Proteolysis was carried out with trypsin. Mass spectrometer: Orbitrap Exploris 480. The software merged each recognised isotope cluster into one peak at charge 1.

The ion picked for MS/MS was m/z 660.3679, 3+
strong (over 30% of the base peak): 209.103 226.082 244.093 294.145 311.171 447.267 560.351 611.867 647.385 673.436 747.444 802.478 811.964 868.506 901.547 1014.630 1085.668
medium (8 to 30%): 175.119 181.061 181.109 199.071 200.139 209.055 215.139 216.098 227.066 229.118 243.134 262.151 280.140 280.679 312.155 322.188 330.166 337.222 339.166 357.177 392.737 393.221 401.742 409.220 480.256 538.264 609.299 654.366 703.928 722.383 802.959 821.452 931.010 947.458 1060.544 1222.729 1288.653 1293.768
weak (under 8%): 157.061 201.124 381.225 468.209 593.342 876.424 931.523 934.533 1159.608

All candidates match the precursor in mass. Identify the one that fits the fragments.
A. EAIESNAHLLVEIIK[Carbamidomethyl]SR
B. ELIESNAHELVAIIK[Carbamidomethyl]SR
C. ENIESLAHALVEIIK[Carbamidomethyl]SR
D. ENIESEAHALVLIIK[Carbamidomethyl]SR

C
Looking at matched b and y ions, we get 11 for A, 13 for B, 22 for C and 13 for D.

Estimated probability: 90%
Matched peaks: 175.119 = y1; 181.109 = internal AH-CO; 201.124 = internal SL; 209.103 = internal AH; 215.139 = internal IE-CO; 216.098 = a2; 226.082 = b2-H2O; 227.066 = b2-NH3; 229.118 = internal VE; 243.134 = internal IE; 244.093 = b2; 262.151 = y2; 280.140 = internal AHA; 280.679 = y4++; 312.155 = internal IES-H2O; 322.188 = internal LAH; 330.166 = internal IES; 337.222 = y5++; 339.166 = b3-H2O; 357.177 = b3; 392.737 = y6-H2O++; 393.221 = internal LAHA; 401.742 = y6++; 409.220 = internal SLAH; 447.267 = y3; 468.209 = b4-H2O; 560.351 = y4; 611.867 = y10++; 647.385 = y11++; 654.366 = prec-H2O+++; 673.436 = y5; 703.928 = y12++; 747.444 = y13++; 802.478 = y6; 802.959 = y14-H2O++; 811.964 = y14++; 868.506 = y15++; 876.424 = b8-H2O; 901.547 = y7; 947.458 = b9-H2O; 1014.630 = y8; 1060.544 = b10-H2O; 1085.668 = y9; 1159.608 = b11-H2O; 1222.729 = y10; 1288.653 = b12-H2O; 1293.768 = y11